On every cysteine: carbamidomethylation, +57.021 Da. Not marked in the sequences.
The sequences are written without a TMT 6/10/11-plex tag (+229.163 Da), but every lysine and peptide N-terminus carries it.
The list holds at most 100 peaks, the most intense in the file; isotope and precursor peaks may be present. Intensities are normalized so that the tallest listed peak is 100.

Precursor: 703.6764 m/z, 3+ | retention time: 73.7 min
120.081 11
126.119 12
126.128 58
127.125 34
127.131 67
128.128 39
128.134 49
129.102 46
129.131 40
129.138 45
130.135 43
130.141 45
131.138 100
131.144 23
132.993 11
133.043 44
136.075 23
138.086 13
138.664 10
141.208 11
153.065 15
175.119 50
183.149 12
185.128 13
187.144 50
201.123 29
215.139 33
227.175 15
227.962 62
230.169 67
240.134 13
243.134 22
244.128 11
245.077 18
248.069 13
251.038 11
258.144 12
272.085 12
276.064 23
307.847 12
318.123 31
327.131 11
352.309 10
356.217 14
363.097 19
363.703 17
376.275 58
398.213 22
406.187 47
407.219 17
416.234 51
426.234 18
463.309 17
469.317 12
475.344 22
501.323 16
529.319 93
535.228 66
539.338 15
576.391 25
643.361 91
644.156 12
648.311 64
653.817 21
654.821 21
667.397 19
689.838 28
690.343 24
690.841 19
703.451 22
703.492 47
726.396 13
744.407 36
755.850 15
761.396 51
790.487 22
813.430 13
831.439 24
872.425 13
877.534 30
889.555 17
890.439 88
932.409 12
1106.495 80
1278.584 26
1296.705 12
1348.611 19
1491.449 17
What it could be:
1. DAINTSCDIELLEACR - almost certain, 99%
Chemical formula: C83[13C]4H146N23[15N]O32S2
Calculated mass: 2108.0081 Da
Precursor mass error: -0.3 ppm
Backbone bonds with an ion: 12 of 15
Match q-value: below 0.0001
Protein: Myosin heavy chain 95F (jar, Q01989)
Protein positions: 1075-1090
Neutral mass: 2108.007 Da
Residues the ladder does not order: D1-A2, C7-D8, A14-C15
What each peak is:
| m/z | ion |
|---|---|
| 175.119 | y1+ |
| 406.187 | y3+ |
| 535.228 | y4+ |
| 648.311 | y5+ |
| 761.396 | y6+ |
| 890.439 | y7+ |
| 1278.584 | y10+ |
| 416.234 | b2+ |
| 529.319 | b3+ |
| 643.361 | b4+ |
| 744.407 | b5+ |
| 831.439 | b6+ |
| 1106.495 | b8+ |
| 1348.611 | b10+ |
| 318.123 | y2-NH3+ |
| 872.425 | y7-H2O+ |
| 726.396 | b5-H2O+ |
| 813.430 | b6-H2O+ |
| 501.323 | a3+ |
| 185.128 | internal-AI |
| 215.139 | internal-IE-CO |
| 227.175 | internal-LL |
| 243.134 | internal-IE |
| 248.069 | internal-SC |
| 276.064 | internal-CD |
| 356.217 | internal-IEL |
| 363.097 | internal-SCD |
| 133.043 | immonium C(cam) |
| 230.169 | intact tag |
| 126.119 | reporter ion |
| 126.128 | reporter ion |
| 127.125 | reporter ion |
| 127.131 | reporter ion |
| 128.128 | reporter ion |
| 128.134 | reporter ion |
| 129.131 | reporter ion |
| 129.138 | reporter ion |
| 130.135 | reporter ion |
| 130.141 | reporter ion |
| 131.138 | reporter ion |
| 131.144 | reporter ion |

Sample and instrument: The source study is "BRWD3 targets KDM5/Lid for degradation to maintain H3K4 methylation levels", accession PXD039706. Origin (species): Drosophila melanogaster. Conditions of this sample: material: embryos; time: 18-24 h after egg laying; extract: anti-HA immunoprecipitation; mixed conditions: BRWD3-HA IP and Oregon-R control IP, 3 replicates each. Protease for the digest: trypsin. The mass spectrometer used was Orbitrap Fusion, with HCD as the fragmentation method.